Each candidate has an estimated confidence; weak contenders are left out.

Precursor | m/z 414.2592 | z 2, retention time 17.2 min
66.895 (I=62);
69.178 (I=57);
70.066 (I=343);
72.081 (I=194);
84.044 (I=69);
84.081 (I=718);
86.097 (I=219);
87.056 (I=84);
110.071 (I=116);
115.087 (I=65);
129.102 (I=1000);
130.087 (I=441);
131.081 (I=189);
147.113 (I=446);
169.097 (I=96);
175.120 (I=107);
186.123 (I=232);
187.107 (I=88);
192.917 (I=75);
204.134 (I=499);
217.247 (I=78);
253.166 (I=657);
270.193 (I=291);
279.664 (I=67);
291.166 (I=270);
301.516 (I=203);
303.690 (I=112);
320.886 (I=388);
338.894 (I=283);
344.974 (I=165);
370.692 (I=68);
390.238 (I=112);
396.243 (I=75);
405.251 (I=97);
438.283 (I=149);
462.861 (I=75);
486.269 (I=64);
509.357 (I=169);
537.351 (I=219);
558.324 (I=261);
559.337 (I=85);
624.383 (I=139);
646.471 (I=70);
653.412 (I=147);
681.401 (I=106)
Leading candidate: LRPAVSGK
Assignment confidence: near certain
Chemical formula: C36H66N12O10; Theoretical neutral mass: 826.5025 Da; Matched intensity: 75%; Cleavages seen: 5 of 7; Precursor neutral mass: 826.504 Da; Order not fixed by the main ion series: L1-R2, P3-A4
Identified fragments: 129.102 y1-H2O; 84.081 imm. K-NH3; 253.166 b2-NH3; 204.134 y2; 147.113 y1; 130.087 y1-NH3; 70.066 imm. P; 270.193 b2; 291.166 y3; 558.324 y6; 186.123 y2-H2O; 537.351 b5; 86.097 imm. L/I; 72.081 imm. V; 509.357 a5; 438.283 b4; 653.412 a7; 624.383 b6; 390.238 y4; 303.690 b6-H2O++; 681.401 b7; 405.251 parent-H2O++; 169.097 PA internal; 187.107 y2-NH3; 279.664 y6++

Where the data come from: In terms of species, the sample is from Streptomyces peucetius subsp. caesius. Proteolytic enzyme: trypsin. Instrument: Q Exactive HF; fragmentation: HCD.